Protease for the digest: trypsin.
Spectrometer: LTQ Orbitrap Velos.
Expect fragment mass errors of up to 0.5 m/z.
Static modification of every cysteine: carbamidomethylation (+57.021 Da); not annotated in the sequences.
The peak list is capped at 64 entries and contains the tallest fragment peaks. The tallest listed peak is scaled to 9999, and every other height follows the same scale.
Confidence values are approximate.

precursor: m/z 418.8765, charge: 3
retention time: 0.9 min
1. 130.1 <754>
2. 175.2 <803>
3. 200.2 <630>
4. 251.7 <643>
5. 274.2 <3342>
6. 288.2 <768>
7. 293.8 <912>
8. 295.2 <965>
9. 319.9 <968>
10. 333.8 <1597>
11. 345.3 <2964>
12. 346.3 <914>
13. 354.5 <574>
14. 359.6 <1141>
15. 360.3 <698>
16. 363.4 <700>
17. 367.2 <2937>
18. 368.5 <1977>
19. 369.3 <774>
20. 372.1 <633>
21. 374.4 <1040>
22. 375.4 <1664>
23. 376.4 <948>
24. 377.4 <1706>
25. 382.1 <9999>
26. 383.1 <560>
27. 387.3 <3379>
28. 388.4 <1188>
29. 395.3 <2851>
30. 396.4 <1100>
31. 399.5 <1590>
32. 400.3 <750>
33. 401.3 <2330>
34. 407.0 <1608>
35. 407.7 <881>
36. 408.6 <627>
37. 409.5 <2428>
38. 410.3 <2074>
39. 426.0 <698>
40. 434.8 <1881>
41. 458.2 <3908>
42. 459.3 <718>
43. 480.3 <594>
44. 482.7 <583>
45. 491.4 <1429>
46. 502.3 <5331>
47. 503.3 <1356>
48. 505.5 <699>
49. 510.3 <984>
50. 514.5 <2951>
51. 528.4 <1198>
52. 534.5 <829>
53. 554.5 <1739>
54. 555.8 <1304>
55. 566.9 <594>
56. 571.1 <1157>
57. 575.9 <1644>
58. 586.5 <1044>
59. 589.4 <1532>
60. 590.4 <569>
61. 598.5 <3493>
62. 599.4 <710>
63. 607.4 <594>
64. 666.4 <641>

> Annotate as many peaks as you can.
502.3 is y4, 387.3 is y3, 274.2 is y2, 514.5 is y8(2+), 434.8 is b7(2+), 377.4 is b6(2+), 333.8 is b5(2+), 589.4 is y5, 491.4 is b8(2+), 503.3 is y4 13C, 571.1 is y9(2+), 295.2 is y5(2+), 175.2 is y1, 251.7 is y4(2+), 666.4 is b5, 200.2 is a2, 480.3 is b4, 590.4 is y5 13C

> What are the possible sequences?
NIHDWSDLVR
Assignment confidence: 99%

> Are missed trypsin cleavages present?
None present.

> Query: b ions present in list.
b4, b5, b6, b7 and b8.

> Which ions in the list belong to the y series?
y1, y2, y3, y4, y5, y8 and y9.